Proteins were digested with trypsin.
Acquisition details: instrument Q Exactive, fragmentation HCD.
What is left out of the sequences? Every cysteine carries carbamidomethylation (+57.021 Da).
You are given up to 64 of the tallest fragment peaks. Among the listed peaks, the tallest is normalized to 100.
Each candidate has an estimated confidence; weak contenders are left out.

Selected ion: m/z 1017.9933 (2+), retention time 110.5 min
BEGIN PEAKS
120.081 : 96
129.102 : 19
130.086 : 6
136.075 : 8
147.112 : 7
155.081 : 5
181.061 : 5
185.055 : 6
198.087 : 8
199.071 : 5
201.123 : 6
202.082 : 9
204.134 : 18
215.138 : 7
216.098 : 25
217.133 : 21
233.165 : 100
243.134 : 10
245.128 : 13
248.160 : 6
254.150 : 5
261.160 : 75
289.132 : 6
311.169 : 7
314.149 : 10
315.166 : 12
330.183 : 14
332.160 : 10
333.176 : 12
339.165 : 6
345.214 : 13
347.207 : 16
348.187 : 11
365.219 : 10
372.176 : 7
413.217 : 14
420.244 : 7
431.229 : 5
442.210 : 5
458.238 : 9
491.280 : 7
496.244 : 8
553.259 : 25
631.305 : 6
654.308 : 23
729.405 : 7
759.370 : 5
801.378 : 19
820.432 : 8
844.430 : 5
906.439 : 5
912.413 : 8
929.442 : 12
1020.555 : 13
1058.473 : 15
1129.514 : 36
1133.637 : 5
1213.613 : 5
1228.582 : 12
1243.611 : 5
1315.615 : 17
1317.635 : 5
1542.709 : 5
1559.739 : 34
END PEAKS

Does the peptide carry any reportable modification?
Modifications to report: none.

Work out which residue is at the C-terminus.
Lysine, K.

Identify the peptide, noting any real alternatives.
1) FLSQPFSVAEQFTGYEGK: 99%

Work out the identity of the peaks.
m/z 147.112: y1
m/z 204.134: y2
m/z 333.176: y3
m/z 496.244: y4
m/z 553.259: y5
m/z 654.308: y6
m/z 801.378: y7
m/z 929.442: y8
m/z 1058.473: y9
m/z 1129.514: y10
m/z 1228.582: y11
m/z 1315.615: y12
m/z 1559.739: y14
m/z 261.160: b2
m/z 348.187: b3
m/z 129.102: y1-H2O
m/z 130.086: y1-NH3
m/z 315.166: y3-H2O
m/z 912.413: y8-NH3
m/z 1542.709: y14-NH3
m/z 330.183: b3-H2O
m/z 458.238: b4-H2O
m/z 233.165: a2
m/z 198.087: internal-SQ-H2O
m/z 201.123: internal-LS
m/z 216.098: internal-SQ
m/z 217.133: internal-PF-CO
m/z 245.128: internal-PF
m/z 314.149: internal-PFS-H2O
m/z 332.160: internal-PFS
m/z 431.229: internal-PFSV
m/z 631.305: internal-PFSVAE
m/z 120.081: immonium F
m/z 136.075: immonium Y